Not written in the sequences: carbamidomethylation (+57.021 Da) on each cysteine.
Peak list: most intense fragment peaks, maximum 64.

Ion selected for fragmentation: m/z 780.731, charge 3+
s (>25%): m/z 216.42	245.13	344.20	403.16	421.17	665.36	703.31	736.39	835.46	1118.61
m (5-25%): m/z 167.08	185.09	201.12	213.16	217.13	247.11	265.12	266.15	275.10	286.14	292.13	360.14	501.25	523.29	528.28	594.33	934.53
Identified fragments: {"y5": 523.29, "y6": 594.33, "y7": 665.36, "y8": 736.39, "y9": 835.46, "y10": 934.53, "y12": 1118.61, "b3": 421.17, "y2-NH3": 201.12, "b2-H2O": 275.10, "b3-H2O": 403.16, "a2": 265.12, "internal-PS-H2O": 167.08, "internal-PS": 185.09, "internal-PF-CO": 217.13, "internal-PF": 245.13, "internal-YQ": 292.13, "internal-VPF": 344.20, "internal-TEE": 360.14}
Candidate: EYQVPFVTEEPSVVAAASFAAK - probable
Mods: none; Molecular formula: C108H162N24O34; Calculated monoisotopic mass: 2339.1685 Da; Bonds covered: 8 of 21; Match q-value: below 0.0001; Protein match: 3-hydroxy-3-methylglutaryl coenzyme A reductase (IGS65_003485, A0AAX1K533); Protein positions: 79-100; Neutral mass: 2339.171 Da; Order taken from the database: E1-Q3, V4-E10, P11-S12, S18-K22

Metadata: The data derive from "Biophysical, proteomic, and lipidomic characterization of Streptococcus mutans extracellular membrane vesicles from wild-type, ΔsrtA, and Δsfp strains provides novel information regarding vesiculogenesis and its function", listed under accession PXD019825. Taxon: Streptococcus mutans serotype C. Sample details: material: cytoplasmic membrane; medium: Terleckyj defined medium; genotype: sfp deletion. Digestion was done with trypsin. Source instrument: Q Exactive HF.